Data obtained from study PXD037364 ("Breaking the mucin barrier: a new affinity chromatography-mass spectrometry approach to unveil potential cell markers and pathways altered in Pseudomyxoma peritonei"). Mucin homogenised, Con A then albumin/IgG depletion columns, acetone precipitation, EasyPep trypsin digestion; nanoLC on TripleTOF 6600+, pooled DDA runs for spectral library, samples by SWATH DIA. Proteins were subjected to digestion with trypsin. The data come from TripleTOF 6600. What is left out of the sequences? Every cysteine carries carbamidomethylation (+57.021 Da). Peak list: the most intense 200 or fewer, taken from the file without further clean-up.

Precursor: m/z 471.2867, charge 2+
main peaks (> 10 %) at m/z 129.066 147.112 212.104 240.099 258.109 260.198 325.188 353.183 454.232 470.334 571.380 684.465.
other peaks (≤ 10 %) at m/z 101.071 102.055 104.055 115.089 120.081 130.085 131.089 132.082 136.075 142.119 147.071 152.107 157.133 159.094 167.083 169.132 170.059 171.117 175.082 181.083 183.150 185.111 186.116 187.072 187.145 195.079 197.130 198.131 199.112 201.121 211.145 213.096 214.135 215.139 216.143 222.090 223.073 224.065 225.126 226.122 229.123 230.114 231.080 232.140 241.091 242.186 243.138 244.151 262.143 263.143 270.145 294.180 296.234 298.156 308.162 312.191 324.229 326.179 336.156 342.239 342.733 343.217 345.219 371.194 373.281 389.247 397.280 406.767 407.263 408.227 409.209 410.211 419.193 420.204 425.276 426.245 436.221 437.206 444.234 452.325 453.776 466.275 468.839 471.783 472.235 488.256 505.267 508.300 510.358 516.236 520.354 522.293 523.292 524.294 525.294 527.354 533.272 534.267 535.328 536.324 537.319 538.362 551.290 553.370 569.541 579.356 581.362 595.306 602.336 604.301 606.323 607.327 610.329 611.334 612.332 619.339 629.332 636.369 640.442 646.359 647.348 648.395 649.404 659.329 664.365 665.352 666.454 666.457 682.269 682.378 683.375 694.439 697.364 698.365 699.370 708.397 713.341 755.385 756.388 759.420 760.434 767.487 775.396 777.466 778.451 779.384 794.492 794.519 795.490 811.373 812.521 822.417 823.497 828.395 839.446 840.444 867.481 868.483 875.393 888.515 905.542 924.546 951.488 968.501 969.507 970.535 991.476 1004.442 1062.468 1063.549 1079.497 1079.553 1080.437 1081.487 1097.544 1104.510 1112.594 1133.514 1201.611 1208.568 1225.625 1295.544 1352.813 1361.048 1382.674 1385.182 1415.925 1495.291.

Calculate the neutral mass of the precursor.
940.559 Da; that is (m/z − 1.00728) times 2.

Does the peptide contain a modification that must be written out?
No, there is none to report.

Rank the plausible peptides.
1) EQLTPLIK: 99%

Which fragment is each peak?
101.07 is Imm-Q | 102.06 is a1 | 130.09 is y1-17 | 131.09 is y1-17 iso1 | 147.11 is y1 | 183.15 is int(PL-28) | 187.15 is int(LT-28) | 197.13 is int(LT-18) | 198.13 is int(LT-18) iso1 | 211.15 is int(PL) | 215.14 is int(LT) | 216.14 is int(LT) iso1 | 230.11 is a2 | 240.10 is b2-18 | 242.19 is y2-18 | 258.11 is b2 | 260.20 is y2 | 294.18 is int(LTP-18) | 312.19 is int(LTP) | 324.23 is int(PLI) | 342.73 is y6^2 | 353.18 is b3-18 | 371.19 is b3 | 373.28 is y3 | 406.77 is y7^2 | 425.28 is int(LTPL) | 452.33 is y4-18 | 454.23 is b4-18 | 551.29 is b5-18 | 553.37 is y5-18 | 571.38 is y5 | 664.37 is b6-18 | 665.35 is b6-17 | 666.45 is y6-18 | 682.38 is b6 | 684.47 is y6 | 777.47 is b7-18 | 794.52 is y7-18 | 795.49 is y7-17 | 812.52 is y7

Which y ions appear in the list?
y1, y2, y3, y5, y6 and y7.

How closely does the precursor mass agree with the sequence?
The computed m/z is 471.2869; the error is therefore -0.5 ppm.